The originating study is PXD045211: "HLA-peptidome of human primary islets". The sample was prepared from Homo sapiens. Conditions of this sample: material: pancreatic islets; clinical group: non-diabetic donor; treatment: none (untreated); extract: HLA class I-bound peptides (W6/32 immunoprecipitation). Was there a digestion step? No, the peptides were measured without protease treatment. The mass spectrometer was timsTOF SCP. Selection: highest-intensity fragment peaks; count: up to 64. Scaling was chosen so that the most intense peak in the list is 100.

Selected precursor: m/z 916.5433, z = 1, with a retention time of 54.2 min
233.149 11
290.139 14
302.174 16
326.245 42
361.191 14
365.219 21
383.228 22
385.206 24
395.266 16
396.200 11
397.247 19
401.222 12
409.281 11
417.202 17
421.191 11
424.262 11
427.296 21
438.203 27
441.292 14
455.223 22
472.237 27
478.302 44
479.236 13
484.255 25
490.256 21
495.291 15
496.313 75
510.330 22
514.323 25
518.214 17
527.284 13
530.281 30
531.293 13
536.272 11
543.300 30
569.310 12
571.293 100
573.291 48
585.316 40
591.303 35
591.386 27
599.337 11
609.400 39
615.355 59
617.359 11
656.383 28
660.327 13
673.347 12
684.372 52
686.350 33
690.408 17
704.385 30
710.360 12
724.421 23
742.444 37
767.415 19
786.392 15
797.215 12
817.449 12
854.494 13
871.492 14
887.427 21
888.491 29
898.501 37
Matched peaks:
290.139,y3
490.256,y5
591.303,y6
704.385,y7
326.245,b3
427.296,b4
514.323,b5
742.444,b7
385.206,y4-H2O
472.237,y5-H2O
573.291,y6-H2O
409.281,b4-H2O
496.313,b5-H2O
609.400,b6-H2O
724.421,b7-H2O
302.174,int(LTS)
417.202,int(TSID)
Assignment: VILTSIDGV
Confidence in the match: very strong, 99%
PTMs: none
Chemical formula: C41H73N9O14
Matched intensity: 33%
From protein: Receptor-type tyrosine-protein phosphatase F (PTPRF, P10586)
Organism: Homo sapiens
Observed mass: 915.536 Da
Stretches of unproven order: V1-I2, G8-V9